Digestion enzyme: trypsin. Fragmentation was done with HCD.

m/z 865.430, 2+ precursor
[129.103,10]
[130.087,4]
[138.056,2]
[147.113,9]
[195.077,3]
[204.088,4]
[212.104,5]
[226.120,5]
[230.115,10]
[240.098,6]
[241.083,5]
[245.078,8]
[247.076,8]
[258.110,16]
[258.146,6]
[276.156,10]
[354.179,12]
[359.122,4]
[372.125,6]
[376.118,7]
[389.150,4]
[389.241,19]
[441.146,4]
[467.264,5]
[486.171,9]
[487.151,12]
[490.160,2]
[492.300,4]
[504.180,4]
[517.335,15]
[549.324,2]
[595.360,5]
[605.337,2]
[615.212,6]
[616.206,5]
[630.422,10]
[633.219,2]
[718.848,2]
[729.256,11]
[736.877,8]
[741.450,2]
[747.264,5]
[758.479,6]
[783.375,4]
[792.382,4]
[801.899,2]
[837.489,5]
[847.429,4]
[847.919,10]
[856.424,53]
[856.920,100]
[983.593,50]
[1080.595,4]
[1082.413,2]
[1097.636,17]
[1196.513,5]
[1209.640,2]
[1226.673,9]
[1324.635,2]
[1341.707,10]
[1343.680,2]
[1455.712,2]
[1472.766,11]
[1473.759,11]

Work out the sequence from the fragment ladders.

The neutral mass of the precursor (m/z 865.430, 2+) is 1728.845 Da.

y series, C-terminal residue first, counted from water plus a proton (19.018):
y1 147.113: +128.095 = K
y2 276.156: +129.043 = E
y3 389.241: +113.085 = L/I
y4 517.335: +128.094 = K
y5 630.422: +113.087 = L/I
y6 758.479: +128.057 = Q
y8 983.593: +225.114 = a gap that could be P + Q
y9 1097.636: +114.043 = N
y10 1226.673: +129.037 = E
y11 1341.707: +115.034 = D
The last y ion falls 388.15 short of MH+, which corresponds to a gap that this step does not resolve

Series: b; read from: N-terminus; start: a proton (1.007):
b2 258.110: +257.103 = a gap that could be A + W, or C(+57.02) + P, or E + Q
b3 389.150: +131.040 = M
b4 504.180: +115.030 = D
b5 633.219: +129.039 = E
b6 747.264: +114.045 = N

The steps fix <257.103>MDEN<225.114>QLKLEK, where a mass stands for residues that they leave open. L is written for L/I.

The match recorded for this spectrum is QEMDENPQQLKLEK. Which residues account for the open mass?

- QE: calculated 257.101, observed 257.103
- PQ: calculated 225.111, observed 225.114
Its calculated mass is 1728.835 Da, and the precursor gives 1728.845.

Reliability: 0.99
Matched peaks: 129.103: y(1)-H2O, 130.087: y(1)-NH3, 147.113: y(1), 212.104: int NP, 226.120: int PQ, 230.115: a(2), 240.098: b(2)-H2O, 241.083: b(2)-NH3, 245.078: int DE, 247.076: int MD, 258.110: b(2), 258.146: y(2)-H2O, 276.156: y(2), 354.179: int PQQ, 359.122: int DEN, 372.125: b(3)-NH3, 376.118: int EMD, 389.150: b(3), 389.241: y(3), 467.264: int PQQL, 486.171: b(4)-H2O, 487.151: b(4)-NH3, 490.160: int MDEN, 492.300: y(8)²⁺, 504.180: b(4), 517.335: y(4), 549.324: y(9)²⁺, 595.360: int PQQLK, 615.212: b(5)-H2O, 630.422: y(5), 633.219: b(5), 718.848: b(12)-H2O²⁺, 729.256: b(6)-H2O, 736.877: y(12)²⁺, 741.450: y(6)-NH3, 747.264: b(6), 758.479: y(6), 783.375: b(13)-H2O²⁺, 792.382: b(13)²⁺, 856.424: parent-H2O²⁺, 856.920: parent-NH3²⁺, 983.593: y(8), 1097.636: y(9), 1226.673: y(10), 1341.707: y(11), 1455.712: y(12)-NH3